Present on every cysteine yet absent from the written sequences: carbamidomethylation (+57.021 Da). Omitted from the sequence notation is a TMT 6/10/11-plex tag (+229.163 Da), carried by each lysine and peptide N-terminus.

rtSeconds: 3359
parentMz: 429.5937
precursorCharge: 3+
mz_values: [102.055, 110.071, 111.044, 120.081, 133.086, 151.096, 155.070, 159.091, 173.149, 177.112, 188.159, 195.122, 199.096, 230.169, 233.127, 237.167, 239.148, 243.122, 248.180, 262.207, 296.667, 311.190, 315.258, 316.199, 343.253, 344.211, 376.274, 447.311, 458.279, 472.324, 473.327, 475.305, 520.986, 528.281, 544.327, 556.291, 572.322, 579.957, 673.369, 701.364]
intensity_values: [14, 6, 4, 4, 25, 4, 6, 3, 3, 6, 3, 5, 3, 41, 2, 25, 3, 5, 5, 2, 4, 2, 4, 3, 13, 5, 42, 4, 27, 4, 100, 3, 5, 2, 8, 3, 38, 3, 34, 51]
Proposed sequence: LDNELPK
Confidence: fairly confident, 95%
Formula: C52[13C]8H101N11[15N]2O17; Calculated monoisotopic mass: 1285.7647 Da; Error: -4.2 ppm; Explained intensity: 76%; Bond coverage: 6 of 6; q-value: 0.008; Protein match: Transcriptional regulator Kaiso (Zbtb33, Q8BN78); Measured neutral mass: 1285.759 Da; Stretches of unproven order: none
Annotation: 102.055: Imm-E, 230.169: tag ion, 237.167: y2++, 315.258: a1+, 343.253: b1+, 376.274: y1+, 458.279: b2+, 473.327: y2+, 544.327: a3+, 572.322: b3+, 673.369: a4+, 701.364: b4+

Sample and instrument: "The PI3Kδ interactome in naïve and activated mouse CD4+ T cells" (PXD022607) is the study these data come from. Sample organism: Mus musculus. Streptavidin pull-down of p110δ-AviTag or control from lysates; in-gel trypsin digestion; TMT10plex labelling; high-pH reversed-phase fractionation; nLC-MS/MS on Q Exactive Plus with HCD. The sample was digested using trypsin. Fragmentation was carried out by HCD, with Q Exactive Plus as the instrument.